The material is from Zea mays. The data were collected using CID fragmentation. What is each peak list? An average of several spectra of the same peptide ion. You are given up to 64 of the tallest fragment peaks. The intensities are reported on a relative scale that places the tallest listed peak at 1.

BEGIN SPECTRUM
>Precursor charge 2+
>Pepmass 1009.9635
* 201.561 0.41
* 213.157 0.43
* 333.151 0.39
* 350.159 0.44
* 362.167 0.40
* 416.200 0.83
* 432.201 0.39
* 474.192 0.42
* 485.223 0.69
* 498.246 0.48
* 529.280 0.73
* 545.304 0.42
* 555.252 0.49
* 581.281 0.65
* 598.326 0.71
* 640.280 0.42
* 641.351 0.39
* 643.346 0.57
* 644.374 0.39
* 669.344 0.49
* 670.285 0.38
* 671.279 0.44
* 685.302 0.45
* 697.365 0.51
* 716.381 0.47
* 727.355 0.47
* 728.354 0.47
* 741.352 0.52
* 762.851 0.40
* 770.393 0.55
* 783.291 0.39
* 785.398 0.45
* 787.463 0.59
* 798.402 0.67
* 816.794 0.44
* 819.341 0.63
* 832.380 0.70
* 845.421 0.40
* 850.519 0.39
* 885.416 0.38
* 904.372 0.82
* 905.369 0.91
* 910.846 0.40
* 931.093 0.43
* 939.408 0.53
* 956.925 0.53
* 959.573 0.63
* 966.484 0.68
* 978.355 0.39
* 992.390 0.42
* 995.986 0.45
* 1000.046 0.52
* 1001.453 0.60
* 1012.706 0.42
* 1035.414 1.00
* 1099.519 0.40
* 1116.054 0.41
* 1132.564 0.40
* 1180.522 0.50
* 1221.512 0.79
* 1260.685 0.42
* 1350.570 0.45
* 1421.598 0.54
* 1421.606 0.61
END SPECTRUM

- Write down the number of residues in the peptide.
  Peptide length = 18 residues.

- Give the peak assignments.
  y4 = 555.252, y5 +N(+0.98) = 670.285, y7 +SF = 904.372, y8 +M = 1035.414, y10 +SV = 1221.512, y11 +E = 1350.570, y12 +A = 1421.606, b5 = 485.223, b6 +I = 598.326, b7 +A = 669.344, b8 +E = 798.402, b9 +S = 885.416, b6-NH3 = 581.281, b10-H2O = 966.484, a7 = 641.351, a8 = 770.393, parent-NH3++ = 1001.453, y7 isotope = 905.369

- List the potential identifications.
  1. AAINDIAESVMSFN(+0.98)MNYK | good

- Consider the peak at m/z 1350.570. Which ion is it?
  The peak at m/z 1350.570 comes from y11, that is, the last 11 residues (ESVMSFNMNYK), charge 1+.

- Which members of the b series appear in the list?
  b5, b6, b7, b8 and b9.

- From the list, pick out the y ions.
  y4, y5, y7, y8, y10, y11 and y12.